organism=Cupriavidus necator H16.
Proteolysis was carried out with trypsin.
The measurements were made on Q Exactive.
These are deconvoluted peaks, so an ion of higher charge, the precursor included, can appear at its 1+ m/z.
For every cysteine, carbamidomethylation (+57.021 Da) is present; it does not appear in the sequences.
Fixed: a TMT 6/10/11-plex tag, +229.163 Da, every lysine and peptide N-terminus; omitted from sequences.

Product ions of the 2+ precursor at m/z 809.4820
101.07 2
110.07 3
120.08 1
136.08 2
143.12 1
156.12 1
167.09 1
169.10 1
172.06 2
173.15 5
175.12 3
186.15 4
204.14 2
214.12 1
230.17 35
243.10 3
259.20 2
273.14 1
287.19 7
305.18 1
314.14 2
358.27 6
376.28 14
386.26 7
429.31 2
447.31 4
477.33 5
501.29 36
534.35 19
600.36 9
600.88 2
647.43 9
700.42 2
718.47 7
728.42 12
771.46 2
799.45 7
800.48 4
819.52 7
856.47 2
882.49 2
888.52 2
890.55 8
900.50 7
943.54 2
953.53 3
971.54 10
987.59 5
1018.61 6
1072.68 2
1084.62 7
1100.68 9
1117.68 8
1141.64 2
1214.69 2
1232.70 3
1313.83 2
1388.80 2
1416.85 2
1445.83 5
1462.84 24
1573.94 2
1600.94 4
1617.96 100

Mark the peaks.
| m/z | ion |
|---|---|
| 376.28 | y1 |
| 477.33 | y2 |
| 534.35 | y3 |
| 647.43 | y4 |
| 718.47 | y5 |
| 819.52 | y6 |
| 890.55 | y7 |
| 1018.61 | y8 |
| 1117.68 | y9 |
| 1232.70 | y10 |
| 287.19 | b1 |
| 386.26 | b2 |
| 501.29 | b3 |
| 600.36 | b4 |
| 728.42 | b5 |
| 799.45 | b6 |
| 900.50 | b7 |
| 971.54 | b8 |
| 1084.62 | b9 |
| 1141.64 | b10 |
| 882.49 | b7-H2O |
| 953.53 | b8-H2O |
| 259.20 | a1 |
| 358.27 | a2 |
| 700.42 | a5 |
| 771.46 | a6 |
| 943.54 | a8 |
| 800.48 | precursor-H2O^2 |
| 1617.96 | precursor |
| 101.07 | Q immonium |
| 230.17 | whole tag |

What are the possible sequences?
GVDVQATAIGTK (99%)

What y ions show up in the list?
y1, y2, y3, y4, y5, y6, y7, y8, y9 and y10.

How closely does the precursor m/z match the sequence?
Theoretical m/z 809.4824; mass error -0.5 ppm.